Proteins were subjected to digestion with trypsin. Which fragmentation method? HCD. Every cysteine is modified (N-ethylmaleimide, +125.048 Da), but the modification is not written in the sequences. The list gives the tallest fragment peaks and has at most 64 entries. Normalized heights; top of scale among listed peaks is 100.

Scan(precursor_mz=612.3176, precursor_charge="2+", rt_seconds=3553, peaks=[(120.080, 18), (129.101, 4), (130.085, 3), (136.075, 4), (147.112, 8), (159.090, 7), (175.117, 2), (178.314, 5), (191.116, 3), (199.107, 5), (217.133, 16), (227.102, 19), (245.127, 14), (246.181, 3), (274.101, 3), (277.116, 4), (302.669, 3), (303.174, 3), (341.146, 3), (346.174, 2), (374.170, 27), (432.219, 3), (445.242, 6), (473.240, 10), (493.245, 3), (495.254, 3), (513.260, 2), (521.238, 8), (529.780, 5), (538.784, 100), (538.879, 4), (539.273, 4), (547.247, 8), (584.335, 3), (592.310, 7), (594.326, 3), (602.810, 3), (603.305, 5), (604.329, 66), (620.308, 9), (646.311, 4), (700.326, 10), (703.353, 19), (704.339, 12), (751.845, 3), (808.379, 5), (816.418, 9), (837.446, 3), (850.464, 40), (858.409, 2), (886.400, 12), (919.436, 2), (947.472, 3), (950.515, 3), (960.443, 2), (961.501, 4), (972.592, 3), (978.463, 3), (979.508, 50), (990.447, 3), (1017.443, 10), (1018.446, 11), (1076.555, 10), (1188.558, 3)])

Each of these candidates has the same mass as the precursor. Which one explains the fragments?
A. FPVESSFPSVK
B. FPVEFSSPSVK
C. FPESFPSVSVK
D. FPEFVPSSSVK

Option D.

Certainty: very high, 99%
Annotation:
120.08,imm. F
129.10,y1-H2O
130.09,y1-NH3
147.11,y1
199.11,internal PE-CO
217.13,a2
227.10,internal PE
245.13,b2
246.18,y2
277.12,internal EF
302.67,y6++
346.17,a3
374.17,b3
473.24,internal PEFV
493.25,a4
521.24,b4
529.78,y10-H2O++
538.78,y10++
592.31,a5
604.33,y6
620.31,b5
850.46,y8
960.44,b9-H2O
961.50,y9-H2O
978.46,b9
979.51,y9
1076.56,y10